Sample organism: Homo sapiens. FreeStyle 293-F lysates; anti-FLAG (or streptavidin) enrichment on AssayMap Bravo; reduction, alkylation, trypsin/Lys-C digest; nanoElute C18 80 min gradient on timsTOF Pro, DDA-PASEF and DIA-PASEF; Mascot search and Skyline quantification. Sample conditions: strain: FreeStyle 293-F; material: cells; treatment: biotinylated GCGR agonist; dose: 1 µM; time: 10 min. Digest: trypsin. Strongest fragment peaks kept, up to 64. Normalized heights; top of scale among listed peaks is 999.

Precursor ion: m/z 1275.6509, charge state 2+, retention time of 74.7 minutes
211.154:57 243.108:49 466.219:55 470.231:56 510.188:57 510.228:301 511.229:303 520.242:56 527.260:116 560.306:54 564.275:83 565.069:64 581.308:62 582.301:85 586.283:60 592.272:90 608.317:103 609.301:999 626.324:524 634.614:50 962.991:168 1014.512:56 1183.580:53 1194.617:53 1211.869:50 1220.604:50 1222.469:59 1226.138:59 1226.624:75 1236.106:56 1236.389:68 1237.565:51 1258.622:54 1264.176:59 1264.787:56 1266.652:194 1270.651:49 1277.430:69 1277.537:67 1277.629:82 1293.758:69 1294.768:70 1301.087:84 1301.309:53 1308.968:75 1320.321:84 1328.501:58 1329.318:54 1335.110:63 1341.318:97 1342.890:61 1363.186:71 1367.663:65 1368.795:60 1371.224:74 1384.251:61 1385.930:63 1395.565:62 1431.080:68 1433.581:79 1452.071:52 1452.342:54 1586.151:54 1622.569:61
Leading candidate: [Carbamidomethyl]-QGLNGVPILSEEELSLLDEFYK (40%)
Observed mass: 2549.287 Da
Explained peaks:
211.154 57 ?
243.108 49 b_2
466.219 55 ?
470.231 56 b_4
510.188 57 ?
510.228 301 b_5-NH3
511.229 303 ?
520.242 56 ?
527.260 116 b_5
560.306 54 ?
564.275 83 ?
565.069 64 ?
581.308 62 ?
582.301 85 ?
586.283 60 y_4
592.272 90 ?
608.317 103 b_6-H2O
609.301 999 b_6-NH3
626.324 524 b_6
634.614 50 ?
962.991 168 y_16²⁺
1014.512 56 y_8
1183.580 53 ?
1194.617 53 ?
1211.869 50 ?
1220.604 50 ?
1222.469 59 ?
1226.138 59 ?
1226.624 75 ?
1236.106 56 ?
1236.389 68 ?
1237.565 51 ?
1258.622 54 ?
1264.176 59 ?
1264.787 56 ?
1266.652 194 precursor-H2O²⁺
1270.651 49 ?
1277.430 69 ?
1277.537 67 ?
1277.629 82 b_12-NH3
1293.758 69 ?
1294.768 70 ?
1301.087 84 ?
1301.309 53 ?
1308.968 75 ?
1320.321 84 ?
1328.501 58 ?
1329.318 54 ?
1335.110 63 ?
1341.318 97 ?
1342.890 61 ?
1363.186 71 ?
1367.663 65 y_11-H2O
1368.795 60 ?
1371.224 74 ?
1384.251 61 ?
1385.930 63 ?
1395.565 62 ?
1431.080 68 ?
1433.581 79 ?
1452.071 52 ?
1452.342 54 ?
1586.151 54 ?
1622.569 61 ?